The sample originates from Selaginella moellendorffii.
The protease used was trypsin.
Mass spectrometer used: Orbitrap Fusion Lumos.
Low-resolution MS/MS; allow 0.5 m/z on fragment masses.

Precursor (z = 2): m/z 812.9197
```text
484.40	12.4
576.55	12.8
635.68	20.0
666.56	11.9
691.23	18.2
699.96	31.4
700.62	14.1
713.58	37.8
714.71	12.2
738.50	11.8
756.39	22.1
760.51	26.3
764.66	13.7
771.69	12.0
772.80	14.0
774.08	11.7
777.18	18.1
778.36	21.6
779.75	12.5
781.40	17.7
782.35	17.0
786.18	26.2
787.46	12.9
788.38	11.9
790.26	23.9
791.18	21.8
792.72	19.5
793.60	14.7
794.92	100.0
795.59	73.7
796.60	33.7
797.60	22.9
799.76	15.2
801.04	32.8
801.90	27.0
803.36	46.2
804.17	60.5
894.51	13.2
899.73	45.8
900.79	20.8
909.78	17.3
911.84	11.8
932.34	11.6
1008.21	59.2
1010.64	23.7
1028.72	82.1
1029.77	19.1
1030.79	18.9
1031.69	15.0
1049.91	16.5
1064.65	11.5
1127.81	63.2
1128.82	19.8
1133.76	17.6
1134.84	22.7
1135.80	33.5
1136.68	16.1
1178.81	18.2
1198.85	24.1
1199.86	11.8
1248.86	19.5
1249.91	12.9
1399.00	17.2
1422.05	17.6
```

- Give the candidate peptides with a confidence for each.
    LIEAAVESVHEGWGK	0.99

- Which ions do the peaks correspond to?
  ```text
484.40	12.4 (?)
576.55	12.8 (y5)
635.68	20.0 (y12++)
666.56	11.9 (?)
691.23	18.2 (?)
699.96	31.4 (y13++)
700.62	14.1 (?)
713.58	37.8 (y6)
714.71	12.2 (y6 13C)
738.50	11.8 (?)
756.39	22.1 (?)
760.51	26.3 (?)
764.66	13.7 (?)
771.69	12.0 (?)
772.80	14.0 (?)
774.08	11.7 (?)
777.18	18.1 (?)
778.36	21.6 (?)
779.75	12.5 (?)
781.40	17.7 (?)
782.35	17.0 (?)
786.18	26.2 (?)
787.46	12.9 (?)
788.38	11.9 (?)
790.26	23.9 (?)
791.18	21.8 (?)
792.72	19.5 (?)
793.60	14.7 (?)
794.92	100.0 (?)
795.59	73.7 (y7-NH3 or b8-H2O)
796.60	33.7 (?)
797.60	22.9 (?)
799.76	15.2 (?)
801.04	32.8 (?)
801.90	27.0 (?)
803.36	46.2 (?)
804.17	60.5 (p-H2O++)
894.51	13.2 (?)
899.73	45.8 (y8)
900.79	20.8 (y8 13C)
909.78	17.3 (?)
911.84	11.8 (?)
932.34	11.6 (?)
1008.21	59.2 (?)
1010.64	23.7 (?)
1028.72	82.1 (y9)
1029.77	19.1 (y9 13C)
1030.79	18.9 (?)
1031.69	15.0 (?)
1049.91	16.5 (b10)
1064.65	11.5 (?)
1127.81	63.2 (y10)
1128.82	19.8 (y10 13C)
1133.76	17.6 (?)
1134.84	22.7 (?)
1135.80	33.5 (?)
1136.68	16.1 (?)
1178.81	18.2 (b11)
1198.85	24.1 (y11)
1199.86	11.8 (y11 13C)
1248.86	19.5 (?)
1249.91	12.9 (?)
1399.00	17.2 (y13)
1422.05	17.6 (b13)
```